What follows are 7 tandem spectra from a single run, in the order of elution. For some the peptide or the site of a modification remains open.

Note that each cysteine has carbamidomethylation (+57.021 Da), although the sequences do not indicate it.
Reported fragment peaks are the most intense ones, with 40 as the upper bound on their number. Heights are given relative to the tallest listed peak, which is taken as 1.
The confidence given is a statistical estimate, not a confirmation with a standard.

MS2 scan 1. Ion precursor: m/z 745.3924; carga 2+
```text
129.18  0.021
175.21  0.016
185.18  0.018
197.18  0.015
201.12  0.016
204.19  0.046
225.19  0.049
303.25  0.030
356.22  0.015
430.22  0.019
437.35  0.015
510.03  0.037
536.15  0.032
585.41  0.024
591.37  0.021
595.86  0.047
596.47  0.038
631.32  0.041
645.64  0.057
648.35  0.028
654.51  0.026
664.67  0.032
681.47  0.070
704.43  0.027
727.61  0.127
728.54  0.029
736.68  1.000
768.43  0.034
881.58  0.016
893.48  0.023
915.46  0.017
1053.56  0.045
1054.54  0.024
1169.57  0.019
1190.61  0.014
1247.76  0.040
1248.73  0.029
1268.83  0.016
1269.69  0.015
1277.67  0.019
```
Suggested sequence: [Acetyl]-LSGGDHIHAGTVVGK
Conf.: 85%
Error: +1.2 ppm; From protein: Ribulose bisphosphate carboxylase large chain (rbcL, O03042); Order taken from the database: L1-S2, G4-D5, H6-I7, A9-V12, G14-K15
Peak annotations:
```text
129.18  0.021 (y1-H2O)
175.21  0.016 (?)
185.18  0.018 (?)
197.18  0.015 (?)
201.12  0.016 (?)
204.19  0.046 (y2)
225.19  0.049 (b2-H2O)
303.25  0.030 (y3)
356.22  0.015 (?)
430.22  0.019 (?)
437.35  0.015 (?)
510.03  0.037 (y10^2+)
536.15  0.032 (?)
585.41  0.024 (?)
591.37  0.021 (b6-H2O)
595.86  0.047 (y12^2+)
596.47  0.038 (?)
631.32  0.041 (y7)
645.64  0.057 (?)
648.35  0.028 (?)
654.51  0.026 (?)
664.67  0.032 (?)
681.47  0.070 (?)
704.43  0.027 (b7-H2O)
727.61  0.127 (?)
728.54  0.029 (?)
736.68  1.000 (precursor-H2O^2+)
768.43  0.034 (y8)
881.58  0.016 (?)
893.48  0.023 (?)
915.46  0.017 (?)
1053.56  0.045 (?)
1054.54  0.024 (?)
1169.57  0.019 (b12-H2O)
1190.61  0.014 (?)
1247.76  0.040 (y13)
1248.73  0.029 (y13 iso1)
1268.83  0.016 (?)
1269.69  0.015 (?)
1277.67  0.019 (?)
```

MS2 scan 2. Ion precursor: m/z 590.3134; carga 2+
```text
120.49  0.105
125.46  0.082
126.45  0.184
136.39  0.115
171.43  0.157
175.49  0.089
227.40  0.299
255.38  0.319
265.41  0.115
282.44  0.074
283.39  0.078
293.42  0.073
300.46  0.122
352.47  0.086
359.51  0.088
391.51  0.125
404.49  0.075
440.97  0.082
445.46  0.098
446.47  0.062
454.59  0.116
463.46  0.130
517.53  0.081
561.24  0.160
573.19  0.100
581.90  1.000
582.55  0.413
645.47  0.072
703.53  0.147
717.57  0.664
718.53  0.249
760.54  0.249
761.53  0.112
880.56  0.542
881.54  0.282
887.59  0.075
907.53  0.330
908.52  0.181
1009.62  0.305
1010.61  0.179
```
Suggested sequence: [Acetyl]-KEYPNAFIR
Conf.: 90%
Error: +3.3 ppm; From protein: Ribulose bisphosphate carboxylase small subunit 1A, chloroplastic (RBCS-1A, P10795); Order taken from the database: P4-I8
Peak annotations:
```text
120.49  0.105 (immonium F)
125.46  0.082 (?)
126.45  0.184 (?)
136.39  0.115 (immonium Y)
171.43  0.157 (b1)
175.49  0.089 (y1)
227.40  0.299 (?)
255.38  0.319 (?)
265.41  0.115 (?)
282.44  0.074 (b2-H2O)
283.39  0.078 (b2-NH3)
293.42  0.073 (?)
300.46  0.122 (b2)
352.47  0.086 (?)
359.51  0.088 (y6^2+)
391.51  0.125 (?)
404.49  0.075 (?)
440.97  0.082 (y7^2+)
445.46  0.098 (b3-H2O)
446.47  0.062 (?)
454.59  0.116 (?)
463.46  0.130 (b3)
517.53  0.081 (?)
561.24  0.160 (?)
573.19  0.100 (?)
581.90  1.000 (?)
582.55  0.413 (?)
645.47  0.072 (?)
703.53  0.147 (?)
717.57  0.664 (y6)
718.53  0.249 (y6 iso1)
760.54  0.249 (?)
761.53  0.112 (?)
880.56  0.542 (y7)
881.54  0.282 (y7 iso1)
887.59  0.075 (?)
907.53  0.330 (?)
908.52  0.181 (?)
1009.62  0.305 (y8)
1010.61  0.179 (y8 iso1)
```

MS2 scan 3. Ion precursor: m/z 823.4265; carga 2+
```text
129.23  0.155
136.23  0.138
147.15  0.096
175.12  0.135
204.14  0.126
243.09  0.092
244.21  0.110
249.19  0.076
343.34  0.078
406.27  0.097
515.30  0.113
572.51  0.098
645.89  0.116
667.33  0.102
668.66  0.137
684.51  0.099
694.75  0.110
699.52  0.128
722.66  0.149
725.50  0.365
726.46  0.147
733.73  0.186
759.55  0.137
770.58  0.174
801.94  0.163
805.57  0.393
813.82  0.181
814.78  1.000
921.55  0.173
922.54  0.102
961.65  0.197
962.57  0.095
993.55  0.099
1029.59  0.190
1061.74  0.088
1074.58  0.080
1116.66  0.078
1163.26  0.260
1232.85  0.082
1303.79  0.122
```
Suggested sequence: [Acetyl]-YHASAIHVPGPEVAR
Conf.: 35%
Peak annotations:
```text
129.23  0.155 (?)
136.23  0.138 (immonium Y)
147.15  0.096 (?)
175.12  0.135 (y1)
204.14  0.126 (?)
243.09  0.092 (?)
244.21  0.110 (?)
249.19  0.076 (?)
343.34  0.078 (b2)
406.27  0.097 (?)
515.30  0.113 (?)
572.51  0.098 (b5)
645.89  0.116 (?)
667.33  0.102 (b6-H2O)
668.66  0.137 (?)
684.51  0.099 (?)
694.75  0.110 (?)
699.52  0.128 (?)
722.66  0.149 (?)
725.50  0.365 (y7)
726.46  0.147 (y7 iso1)
733.73  0.186 (?)
759.55  0.137 (?)
770.58  0.174 (?)
801.94  0.163 (?)
805.57  0.393 (?)
813.82  0.181 (?)
814.78  1.000 (precursor-H2O^2+)
921.55  0.173 (b8)
922.54  0.102 (b8 iso1)
961.65  0.197 (y9)
962.57  0.095 (y9 iso1)
993.55  0.099 (?)
1029.59  0.190 (?)
1061.74  0.088 (?)
1074.58  0.080 (y10)
1116.66  0.078 (?)
1163.26  0.260 (?)
1232.85  0.082 (y12)
1303.79  0.122 (y13)
```

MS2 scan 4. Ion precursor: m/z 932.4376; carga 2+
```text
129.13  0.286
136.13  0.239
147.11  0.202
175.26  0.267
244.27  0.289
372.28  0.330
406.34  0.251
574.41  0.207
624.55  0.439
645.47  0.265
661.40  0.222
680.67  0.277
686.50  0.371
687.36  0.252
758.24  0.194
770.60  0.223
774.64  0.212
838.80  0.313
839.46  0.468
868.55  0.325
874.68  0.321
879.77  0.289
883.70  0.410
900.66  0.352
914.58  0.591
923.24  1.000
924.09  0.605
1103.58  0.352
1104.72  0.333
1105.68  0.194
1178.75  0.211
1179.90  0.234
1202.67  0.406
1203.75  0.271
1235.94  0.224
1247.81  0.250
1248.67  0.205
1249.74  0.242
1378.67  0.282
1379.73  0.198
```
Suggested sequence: N[Deamidated]KEIEACDEAICAAIR
Conf.: 35%
Other possibilities: NKEIEACDEAICAAIR isolated at M+1 10%; QDEMLREMEEREIR 10%
Peak annotations (top candidate):
```text
129.13  0.286 (?)
136.13  0.239 (?)
147.11  0.202 (?)
175.26  0.267 (y1)
244.27  0.289 (b2)
372.28  0.330 (?)
406.34  0.251 (?)
574.41  0.207 (?)
624.55  0.439 (?)
645.47  0.265 (?)
661.40  0.222 (?)
680.67  0.277 (?)
686.50  0.371 (b6)
687.36  0.252 (?)
758.24  0.194 (?)
770.60  0.223 (?)
774.64  0.212 (y7)
838.80  0.313 (?)
839.46  0.468 (?)
868.55  0.325 (?)
874.68  0.321 (?)
879.77  0.289 (?)
883.70  0.410 (?)
900.66  0.352 (?)
914.58  0.591 (?)
923.24  1.000 (precursor-H2O^2+)
924.09  0.605 (?)
1103.58  0.352 (?)
1104.72  0.333 (?)
1105.68  0.194 (?)
1178.75  0.211 (y10)
1179.90  0.234 (?)
1202.67  0.406 (?)
1203.75  0.271 (?)
1235.94  0.224 (?)
1247.81  0.250 (?)
1248.67  0.205 (?)
1249.74  0.242 (y11)
1378.67  0.282 (y12)
1379.73  0.198 (y12 iso1)
```

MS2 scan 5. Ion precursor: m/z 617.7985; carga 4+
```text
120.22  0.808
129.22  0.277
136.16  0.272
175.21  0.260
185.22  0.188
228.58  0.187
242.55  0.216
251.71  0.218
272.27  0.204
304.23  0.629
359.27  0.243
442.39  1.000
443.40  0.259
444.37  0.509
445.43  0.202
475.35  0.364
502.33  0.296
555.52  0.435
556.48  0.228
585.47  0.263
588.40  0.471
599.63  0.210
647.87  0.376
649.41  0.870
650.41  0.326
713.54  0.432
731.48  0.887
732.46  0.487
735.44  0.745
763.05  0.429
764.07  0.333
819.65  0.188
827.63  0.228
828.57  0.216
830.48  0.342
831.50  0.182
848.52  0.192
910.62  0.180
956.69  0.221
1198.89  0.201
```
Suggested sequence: SEGDLFLNGAFFTPSGGGASSSYAK isolated at M+1
Conf.: 50%
Other possibilities: SEGDLFLN[Deamidated]GAFFTPSGGGASSSYAK 20%
The extra dalton could be deamidation or an isotope peak.
Peak annotations (top candidate):
```text
120.22  0.808 (immonium F)
129.22  0.277 (y1-H2O)
136.16  0.272 (immonium Y)
175.21  0.260 (?)
185.22  0.188 (?)
228.58  0.187 (?)
242.55  0.216 (?)
251.71  0.218 (b5^2+)
272.27  0.204 (?)
304.23  0.629 (?)
359.27  0.243 (?)
442.39  1.000 (?)
443.40  0.259 (?)
444.37  0.509 (?)
445.43  0.202 (?)
475.35  0.364 (?)
502.33  0.296 (b5)
555.52  0.435 (y5)
556.48  0.228 (?)
585.47  0.263 (y13^2+)
588.40  0.471 (?)
599.63  0.210 (?)
647.87  0.376 (?)
649.41  0.870 (b6)
650.41  0.326 (b6 iso1)
713.54  0.432 (y7)
731.48  0.887 (?)
732.46  0.487 (?)
735.44  0.745 (?)
763.05  0.429 (?)
764.07  0.333 (?)
819.65  0.188 (?)
827.63  0.228 (y9)
828.57  0.216 (?)
830.48  0.342 (?)
831.50  0.182 (?)
848.52  0.192 (a8)
910.62  0.180 (?)
956.69  0.221 (?)
1198.89  0.201 (?)
```

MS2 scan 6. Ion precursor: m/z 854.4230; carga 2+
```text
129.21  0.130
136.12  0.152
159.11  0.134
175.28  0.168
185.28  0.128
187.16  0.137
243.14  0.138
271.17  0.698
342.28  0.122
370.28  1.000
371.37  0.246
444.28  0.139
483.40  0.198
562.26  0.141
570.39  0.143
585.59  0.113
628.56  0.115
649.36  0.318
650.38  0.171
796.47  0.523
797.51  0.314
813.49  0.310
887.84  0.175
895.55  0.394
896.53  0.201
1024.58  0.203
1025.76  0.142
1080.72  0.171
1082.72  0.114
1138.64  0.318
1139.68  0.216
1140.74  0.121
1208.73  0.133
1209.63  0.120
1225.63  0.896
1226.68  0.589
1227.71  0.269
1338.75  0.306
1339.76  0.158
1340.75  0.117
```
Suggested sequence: [Acetyl]-LDVISNEVFSNCLR
Conf.: 85%
Error: +1.0 ppm; Order taken from the database: L1-D2, N11-L13
Peak annotations:
```text
129.21  0.130 (?)
136.12  0.152 (?)
159.11  0.134 (?)
175.28  0.168 (y1)
185.28  0.128 (?)
187.16  0.137 (?)
243.14  0.138 (a2)
271.17  0.698 (b2)
342.28  0.122 (a3)
370.28  1.000 (b3)
371.37  0.246 (b3 iso1)
444.28  0.139 (?)
483.40  0.198 (b4)
562.26  0.141 (y4)
570.39  0.143 (b5)
585.59  0.113 (?)
628.56  0.115 (?)
649.36  0.318 (y5)
650.38  0.171 (y5 iso1)
796.47  0.523 (y6)
797.51  0.314 (y6 iso1)
813.49  0.310 (b7)
887.84  0.175 (?)
895.55  0.394 (y7)
896.53  0.201 (y7 iso1)
1024.58  0.203 (y8)
1025.76  0.142 (y8 iso1)
1080.72  0.171 (?)
1082.72  0.114 (?)
1138.64  0.318 (y9)
1139.68  0.216 (y9 iso1)
1140.74  0.121 (?)
1208.73  0.133 (?)
1209.63  0.120 (?)
1225.63  0.896 (y10)
1226.68  0.589 (y10 iso1)
1227.71  0.269 (?)
1338.75  0.306 (y11)
1339.76  0.158 (y11 iso1)
1340.75  0.117 (?)
```

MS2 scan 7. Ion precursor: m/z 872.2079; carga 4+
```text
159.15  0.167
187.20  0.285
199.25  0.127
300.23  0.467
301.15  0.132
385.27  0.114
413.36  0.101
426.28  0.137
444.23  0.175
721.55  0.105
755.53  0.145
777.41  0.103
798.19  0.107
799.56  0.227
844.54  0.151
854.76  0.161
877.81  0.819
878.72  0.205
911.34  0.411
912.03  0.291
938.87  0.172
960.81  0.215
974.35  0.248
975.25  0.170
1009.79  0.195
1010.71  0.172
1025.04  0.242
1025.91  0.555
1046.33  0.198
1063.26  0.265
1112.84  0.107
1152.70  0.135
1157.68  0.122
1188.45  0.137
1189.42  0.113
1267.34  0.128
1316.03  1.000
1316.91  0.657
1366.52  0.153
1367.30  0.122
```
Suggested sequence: SVLLGN[Deamidated]GLTPSAADVAVFSALHSSVLGLSDSDKEK
Conf.: 55%
Peak annotations:
```text
159.15  0.167 (a2)
187.20  0.285 (b2)
199.25  0.127 (?)
300.23  0.467 (b3)
301.15  0.132 (?)
385.27  0.114 (a4)
413.36  0.101 (b4)
426.28  0.137 (?)
444.23  0.175 (?)
721.55  0.105 (y6)
755.53  0.145 (b8)
777.41  0.103 (?)
798.19  0.107 (?)
799.56  0.227 (?)
844.54  0.151 (?)
854.76  0.161 (?)
877.81  0.819 (y26^3+)
878.72  0.205 (?)
911.34  0.411 (y27^3+)
912.03  0.291 (?)
938.87  0.172 (?)
960.81  0.215 (y18^2+)
974.35  0.248 (?)
975.25  0.170 (?)
1009.79  0.195 (?)
1010.71  0.172 (?)
1025.04  0.242 (?)
1025.91  0.555 (?)
1046.33  0.198 (?)
1063.26  0.265 (y32^3+)
1112.84  0.107 (?)
1152.70  0.135 (y22^2+)
1157.68  0.122 (?)
1188.45  0.137 (y23^2+)
1189.42  0.113 (?)
1267.34  0.128 (y25^2+)
1316.03  1.000 (y26^2+)
1316.91  0.657 (?)
1366.52  0.153 (y27^2+)
1367.30  0.122 (?)
```

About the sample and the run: Sample organism: Arabidopsis thaliana. Recorded for this sample: material: seedlings; time: 10 days old. The peptides result from digestion with trypsin. Instrument: Orbitrap Fusion. Low-resolution MS/MS; allow 0.5 m/z on fragment masses.